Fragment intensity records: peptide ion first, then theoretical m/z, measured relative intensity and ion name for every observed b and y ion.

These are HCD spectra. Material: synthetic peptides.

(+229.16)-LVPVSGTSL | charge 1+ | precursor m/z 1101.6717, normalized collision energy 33
219.134	2	y2
343.254	61	b1
442.323	100	b2
464.235	3	y5
539.375	4	b3
638.444	15	b4
660.356	21	y7
725.476	7	b5
759.425	4	y8
782.497	4	b6
883.545	4	b7
970.577	3	b8

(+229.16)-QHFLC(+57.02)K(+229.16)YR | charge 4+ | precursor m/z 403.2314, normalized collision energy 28
120.081	34	imm. F
175.119	6	y1
248.147	25	b2^2
321.682	13	b3^2
338.182	1	y2
348.224	3	y3^2
358.229	24	b1
372.546	5	y6^3
378.224	3	b4^2
418.232	7	y7^3
424.914	5	b6^3
428.239	50	y4^2
458.239	1	b5^2
479.269	3	b7^3
484.781	100	y5^2
495.288	44	b2
558.315	62	y6^2
626.845	2	y7^2
642.356	2	b3

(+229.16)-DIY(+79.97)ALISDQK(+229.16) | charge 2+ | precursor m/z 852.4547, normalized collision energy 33
345.197	70	b1
376.276	30	y1
458.281	27	b2
504.334	100	y2
619.361	13	y3
701.311	18	b3
706.393	47	y4
772.348	25	b4
819.477	22	y5
885.432	35	b5
932.561	12	y6
998.516	23	b6
1003.599	11	y7
1085.548	2	b7
1200.575	26	b8
1246.628	7	y8
1328.634	4	b9
1359.712	7	y9

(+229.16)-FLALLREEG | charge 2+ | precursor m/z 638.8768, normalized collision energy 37
205.082	3	y2
334.124	3	y3
377.239	100	b1
472.318	32	b6^2
490.226	8	y4
490.323	31	b2
536.839	9	b7^2
561.360	68	b3
601.361	24	b8^2
603.310	9	y5
674.444	80	b4
716.394	10	y6
787.431	15	y7
787.528	11	b5
900.515	27	y8

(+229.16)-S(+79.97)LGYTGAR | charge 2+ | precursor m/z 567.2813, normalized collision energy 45
175.119	100	y1
246.156	7	y2
303.178	9	y3
397.169	8	b1
404.225	8	y4
567.289	19	y5
624.310	20	y6
737.394	8	y7

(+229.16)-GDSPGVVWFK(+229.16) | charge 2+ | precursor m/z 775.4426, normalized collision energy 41
287.192	11	b1
376.276	47	y1
402.219	100	b2
489.251	39	b3
523.344	45	y2
586.303	3	b4
643.325	51	b5
709.423	44	y3
742.393	71	b6
808.492	19	y4
841.462	40	b7
907.560	3	y5
964.582	3	y6
1027.541	9	b8
1061.635	10	y7
1148.667	5	y8
1174.609	3	b9

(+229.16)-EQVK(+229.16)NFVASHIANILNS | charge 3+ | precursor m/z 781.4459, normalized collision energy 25
220.093	33	y2
333.177	33	y3
446.261	8	y4
472.302	8	b4^2
560.304	8	y5
602.858	17	b6^2
652.392	33	b7^2
687.911	25	b8^2
731.427	42	b9^2
744.425	8	y7
799.956	100	b10^2
856.498	83	b11^2
892.017	67	b12^2
949.038	42	b13^2
1005.580	50	b14^2
1062.123	42	b15^2

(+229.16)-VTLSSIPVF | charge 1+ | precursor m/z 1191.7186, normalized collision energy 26
329.239	2	b1
362.207	3	y3
430.286	2	b2
543.370	6	b3
630.402	7	b4
717.434	31	b5
830.518	100	b6
927.571	2	b7
1026.640	13	b8

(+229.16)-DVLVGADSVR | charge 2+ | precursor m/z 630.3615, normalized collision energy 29
175.119	33	y1
274.187	3	y2
345.197	30	b1
361.219	100	y3
444.266	20	b2
476.246	3	y4
547.283	2	y5
557.350	29	b3
604.305	21	y6
656.418	35	b4
703.373	17	y7
713.440	10	b5
784.477	8	b6
816.457	18	y8
899.504	68	b7
915.526	21	y9
986.536	14	b8
1085.604	8	b9